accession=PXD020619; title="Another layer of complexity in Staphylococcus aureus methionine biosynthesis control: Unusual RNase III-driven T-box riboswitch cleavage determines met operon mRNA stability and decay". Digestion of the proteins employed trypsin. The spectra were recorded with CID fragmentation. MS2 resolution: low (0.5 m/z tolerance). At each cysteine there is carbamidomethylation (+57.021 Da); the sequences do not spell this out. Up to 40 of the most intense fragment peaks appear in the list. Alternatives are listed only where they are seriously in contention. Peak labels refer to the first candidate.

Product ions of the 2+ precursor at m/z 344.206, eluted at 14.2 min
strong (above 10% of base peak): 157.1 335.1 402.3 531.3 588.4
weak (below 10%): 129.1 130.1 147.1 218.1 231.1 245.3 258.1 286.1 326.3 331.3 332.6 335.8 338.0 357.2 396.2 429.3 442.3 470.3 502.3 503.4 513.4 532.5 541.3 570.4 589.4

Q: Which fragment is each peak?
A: 147.1 = y1 +K | 218.1 = y2 +A | 331.3 = y3 +I | 402.3 = y4 +A | 531.3 = y5 +E | 588.4 = y6 +G | 157.1 = b2 +VG | 286.1 = b3 +E | 357.2 = b4 +A | 470.3 = b5 +I | 541.3 = b6 +A | 442.3 = a5 | 335.1 = precursor-H2O++ | 532.5 = y5 isotope | 589.4 = y6 isotope

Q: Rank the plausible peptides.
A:
#1 VGEAIAK: firm

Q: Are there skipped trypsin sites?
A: It has none.